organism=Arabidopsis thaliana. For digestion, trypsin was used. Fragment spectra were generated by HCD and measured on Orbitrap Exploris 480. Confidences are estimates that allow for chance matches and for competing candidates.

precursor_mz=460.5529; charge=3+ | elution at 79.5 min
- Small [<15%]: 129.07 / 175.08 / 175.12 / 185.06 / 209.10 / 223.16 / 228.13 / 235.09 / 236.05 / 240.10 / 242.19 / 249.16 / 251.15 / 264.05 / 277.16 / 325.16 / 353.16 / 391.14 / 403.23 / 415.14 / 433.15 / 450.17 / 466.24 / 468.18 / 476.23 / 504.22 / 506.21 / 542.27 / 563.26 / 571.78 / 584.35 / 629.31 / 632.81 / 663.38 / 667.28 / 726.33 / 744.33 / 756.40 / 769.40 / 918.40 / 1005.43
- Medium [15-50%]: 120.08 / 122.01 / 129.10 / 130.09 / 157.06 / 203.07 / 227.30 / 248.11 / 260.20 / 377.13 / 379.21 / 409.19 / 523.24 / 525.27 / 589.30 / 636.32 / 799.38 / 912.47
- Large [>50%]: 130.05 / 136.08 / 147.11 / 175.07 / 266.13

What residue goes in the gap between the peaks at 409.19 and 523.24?
The difference is 114.05, which corresponds to asparagine (N), residue mass 114.04.

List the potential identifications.
DSGAHLYLNC[Methylthio]LK
Confidence: 0.99

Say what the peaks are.
129.07 GA internal; 129.10 y1-H2O; 130.09 y1-NH3; 136.08 Y immonium; 147.11 y1; 175.07 a2; 185.06 b2-H2O; 203.07 b2; 209.10 AH internal; 223.16 HL-CO internal; 228.13 LN internal; 236.05 NC[Methylthio]-CO internal; 242.19 y2-H2O; 249.16 LY-CO internal; 251.15 HL internal; 260.20 y2; 264.05 NC[Methylthio] internal; 266.13 GAH internal; 277.16 LY internal; 353.16 SGAH internal; 377.13 LNC[Methylthio] internal; 379.21 GAHL internal; 409.19 y3; 450.17 b5-H2O; 468.18 b5; 506.21 y4-NH3; 523.24 y4; 525.27 y8++; 563.26 b6-H2O; 589.30 y10++; 632.81 y11++; 636.32 y5; 726.33 b7-H2O; 744.33 b7; 799.38 y6; 912.47 y7

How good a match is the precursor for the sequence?
The calculated m/z equals 460.5531; accordingly, the error equals -0.3 ppm.

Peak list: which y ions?
y1, y2, y3, y4, y5, y6, y7, y8, y10 and y11.

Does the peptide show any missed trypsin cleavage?
The peptide contains none.